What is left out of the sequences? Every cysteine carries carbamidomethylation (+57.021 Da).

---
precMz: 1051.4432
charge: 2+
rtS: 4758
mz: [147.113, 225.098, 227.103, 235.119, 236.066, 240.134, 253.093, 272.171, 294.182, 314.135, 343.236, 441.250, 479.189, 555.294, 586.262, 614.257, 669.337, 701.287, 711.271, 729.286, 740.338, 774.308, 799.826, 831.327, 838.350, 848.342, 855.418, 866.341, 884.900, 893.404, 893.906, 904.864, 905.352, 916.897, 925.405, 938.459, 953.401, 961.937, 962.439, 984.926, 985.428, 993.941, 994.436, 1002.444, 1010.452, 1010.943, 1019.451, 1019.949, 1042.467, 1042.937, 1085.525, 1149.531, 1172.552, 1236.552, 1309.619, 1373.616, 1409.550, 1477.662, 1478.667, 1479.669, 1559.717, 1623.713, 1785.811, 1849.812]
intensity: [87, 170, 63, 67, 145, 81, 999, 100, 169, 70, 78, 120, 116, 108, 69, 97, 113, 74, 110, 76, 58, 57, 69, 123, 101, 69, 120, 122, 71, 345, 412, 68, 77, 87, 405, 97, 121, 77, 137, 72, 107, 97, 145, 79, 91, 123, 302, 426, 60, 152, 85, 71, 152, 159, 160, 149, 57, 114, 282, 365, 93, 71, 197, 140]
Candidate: DHPESYHSFM[Oxidation]WNNFFK
Certainty: very high
Mods: oxidation on M10; Chemical formula: C98H124N24O27S; Calculated monoisotopic mass: 2100.8788 Da; Precursor mass error: -3.3 ppm; Matched intensity: 78%; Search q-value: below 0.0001; Measured neutral mass: 2100.872 Da; Order taken from the database: P3-E4, S5-Y6
Annotated peaks: 147.113 y1+ | 225.098 a2+ | 227.103 int PE | 235.119 int HP | 253.093 b2+ | 294.182 y2+ | 314.135 int PES | 441.250 y3+ | 479.189 b4+ | 555.294 y4+ | 614.257 int PESYH | 669.337 y5+ | 701.287 a6+ | 711.271 b6-H2O+ | 729.286 b6+ | 774.308 b12++ | 831.327 b13++ | 838.350 a7+ | 855.418 y6+ | 866.341 b7+ | 893.404 y14-CH4SO++ | 893.906 y14-CH4SO++ isotope | 904.864 b14++ | 916.897 y14-NH3++ | 925.405 y14++ | 938.459 y7-CH4SO+ | 961.937 y15-CH4SO++ | 962.439 y15-CH4SO++ isotope | 984.926 y15-H2O++ | 985.428 y7-NH3+ | 993.941 y15++ | 994.436 y15++ isotope | 1002.444 y7+ | 1019.451 p-CH4SO++ | 1019.949 p-CH4SO++ isotope | 1042.937 p-NH3++ | 1085.525 y8-CH4SO+ | 1149.531 y8+ | 1172.552 y9-CH4SO+ | 1236.552 y9+ | 1309.619 y10-CH4SO+ | 1373.616 y10+ | 1559.717 y12-CH4SO+ | 1623.713 y12+ | 1785.811 y14-CH4SO+ | 1849.812 y14+

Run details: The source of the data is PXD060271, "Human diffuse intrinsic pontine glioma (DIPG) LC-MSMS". Derived from Homo sapiens. The sample was digested using trypsin. The peptide ions were fragmented by HCD; the mass spectrometer was Q Exactive HF.